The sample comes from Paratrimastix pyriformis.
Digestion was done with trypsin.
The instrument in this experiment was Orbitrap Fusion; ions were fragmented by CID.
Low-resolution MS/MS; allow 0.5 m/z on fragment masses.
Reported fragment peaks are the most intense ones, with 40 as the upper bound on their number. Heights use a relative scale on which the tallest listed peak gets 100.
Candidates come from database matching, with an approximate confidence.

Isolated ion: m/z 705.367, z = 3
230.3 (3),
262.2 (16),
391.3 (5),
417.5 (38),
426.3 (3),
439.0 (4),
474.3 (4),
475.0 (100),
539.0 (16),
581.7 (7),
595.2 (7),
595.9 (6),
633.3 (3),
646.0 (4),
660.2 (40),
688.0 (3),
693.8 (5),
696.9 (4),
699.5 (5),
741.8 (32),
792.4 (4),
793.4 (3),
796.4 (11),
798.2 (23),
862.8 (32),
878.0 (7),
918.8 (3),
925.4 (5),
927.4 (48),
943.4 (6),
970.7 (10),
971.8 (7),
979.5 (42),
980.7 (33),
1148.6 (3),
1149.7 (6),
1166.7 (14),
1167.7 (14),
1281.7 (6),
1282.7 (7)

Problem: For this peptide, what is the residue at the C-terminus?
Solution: R = arginine.

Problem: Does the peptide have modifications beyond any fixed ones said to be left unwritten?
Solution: Yes (a TMT 6/10/11-plex tag on the N-terminus and a TMT 6/10/11-plex tag on K2).

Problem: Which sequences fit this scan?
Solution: (+229.16)-MK(+229.16)DDQLEYLEESR
Conf.: secure, 99%

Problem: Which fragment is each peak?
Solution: 262.2 y2 | 391.3 y3 | 417.5 b3 2+ | 475.0 b4 2+ | 539.0 b5 2+ | 633.3 y5 | 660.2 b7 2+ | 741.8 b8 2+ | 796.4 y6 | 798.2 b9 2+ | 862.8 b10 2+ | 925.4 y7 | 927.4 b11 2+ | 970.7 b12 2+ | 1148.6 y9-H2O | 1149.7 y9-NH3 | 1166.7 y9 | 1281.7 y10

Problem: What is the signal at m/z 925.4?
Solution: m/z 925.4 corresponds to y7, i.e. the last 7 residues (EYLEESR), charge 1+.

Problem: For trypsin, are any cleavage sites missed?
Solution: After K2; 1 in total.